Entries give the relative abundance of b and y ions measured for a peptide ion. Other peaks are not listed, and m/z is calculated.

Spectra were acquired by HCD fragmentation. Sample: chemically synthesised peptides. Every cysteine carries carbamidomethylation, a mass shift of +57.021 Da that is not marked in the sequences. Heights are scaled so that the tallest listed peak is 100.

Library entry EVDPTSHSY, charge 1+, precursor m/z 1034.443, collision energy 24
406.172 24 y3
493.204 11 y4
594.252 3 y5
629.278 3 b6
691.305 100 y6
766.337 33 b7
806.332 14 y7
853.369 30 b8
905.400 3 y8

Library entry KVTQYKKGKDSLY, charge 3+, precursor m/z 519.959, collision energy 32
182.081 98 y1
228.171 6 b2
295.165 9 y2
329.218 2 b3
405.721 13 y7 2+
438.769 6 b7 2+
457.277 2 b4
469.769 4 y8 2+
531.327 4 b9 2+
551.301 6 y9 2+
588.840 6 b10 2+
615.330 9 y10 2+
620.340 6 b5
632.356 11 b11 2+
665.854 100 y11 2+
682.341 23 y6
688.898 57 b12 2+
715.388 87 y12 2+
748.435 9 b6
810.436 26 y7
938.531 4 y8
1101.594 4 y9

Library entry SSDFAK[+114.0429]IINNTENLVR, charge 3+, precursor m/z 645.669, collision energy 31
175.071 33 b2
175.119 25 y1
274.187 15 y2
290.098 40 b3
387.271 9 y3
437.167 9 b4
501.314 42 y4
508.204 14 b5
536.791 5 y9 2+
630.357 55 y5
714.402 36 y11 2+
731.405 58 y6
749.920 25 y12 2+
750.342 20 b6
823.455 18 y13 2+
845.448 56 y7
863.426 41 b7
880.968 9 y14 2+
959.490 100 y8
976.510 11 b8
1072.575 46 y9
1185.659 27 y10

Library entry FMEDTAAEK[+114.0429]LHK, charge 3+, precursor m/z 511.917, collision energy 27
147.113 7 y1
279.116 11 b2
284.172 6 y2
397.256 3 y3
408.159 1 b3
420.240 4 y6 2+
455.759 5 y7 2+
506.283 22 y8 2+
563.796 19 y9 2+
624.233 1 b5
628.318 100 y10 2+
639.394 8 y4
693.838 62 y11 2+
768.436 9 y5
839.473 15 y6
910.510 8 y7
1011.558 3 y8
1126.585 5 y9

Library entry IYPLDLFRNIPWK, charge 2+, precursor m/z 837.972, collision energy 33
147.113 8 y1
277.155 12 b2
333.192 8 y2
374.207 3 b3
430.245 43 y3
537.316 4 y8 2+
566.811 2 b9 2+
594.830 4 y9 2+
651.372 4 y10 2+
699.898 100 y11 2+
781.430 19 y12 2+
813.473 3 y6
960.541 6 y7
1073.625 10 y8
1132.615 10 b9
1188.652 15 y9
1245.699 17 b10
1301.736 10 y10
1398.789 43 y11
1528.831 3 b12

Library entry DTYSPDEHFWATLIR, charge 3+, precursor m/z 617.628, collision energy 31
175.119 17 y1
217.082 28 b2
288.203 8 y2
380.145 3 b3
401.287 5 y3
467.177 3 b4
502.335 10 y4
522.293 15 y8 2+
573.372 25 y5
586.814 12 y9 2+
644.328 8 y10 2+
692.854 100 y11 2+
736.370 68 y12 2+
759.451 43 y6
817.902 25 y13 2+
906.520 41 y7
1043.578 16 y8
1172.621 4 y9
1287.648 2 y10
1384.701 3 y11

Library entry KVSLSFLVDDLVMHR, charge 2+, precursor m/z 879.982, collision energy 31
175.119 61 y1
228.171 22 b2
312.178 22 y2
315.203 17 b3
428.287 22 b4
443.218 39 y3
515.319 11 b5
542.287 22 y4
655.371 67 y5
662.387 22 b6
766.401 33 y13 2+
770.398 67 y6
775.471 28 b7
815.935 6 y14 2+
874.540 17 b8
885.425 100 y7
984.493 100 y8
989.567 17 b9
1097.577 89 y9
1104.594 11 b10
1244.646 67 y10
1331.678 83 y11
1444.762 22 y12
1531.794 44 y13

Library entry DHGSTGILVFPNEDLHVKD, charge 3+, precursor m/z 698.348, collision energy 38
134.045 1 y1
253.093 25 b2
262.140 21 y2
310.115 12 b3
334.654 2 b7 2+
361.208 7 y3
391.196 4 b8 2+
397.147 8 b4
498.194 6 b5
498.267 19 y4
533.762 15 y9 2+
555.216 42 b6
607.296 3 y10 2+
611.351 11 y5
668.300 100 b7
726.378 5 y6
781.384 71 b8
855.421 5 y7
880.452 21 b9
969.464 10 y8
1027.521 2 b10
1066.516 26 y9
1213.585 6 y10
1312.653 1 y11

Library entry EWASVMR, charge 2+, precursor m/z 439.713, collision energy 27
175.119 11 y1
282.152 3 y5 2+
306.159 27 y2
316.129 3 b2
405.228 24 y3
492.260 73 y4
563.297 100 y5
749.376 2 y6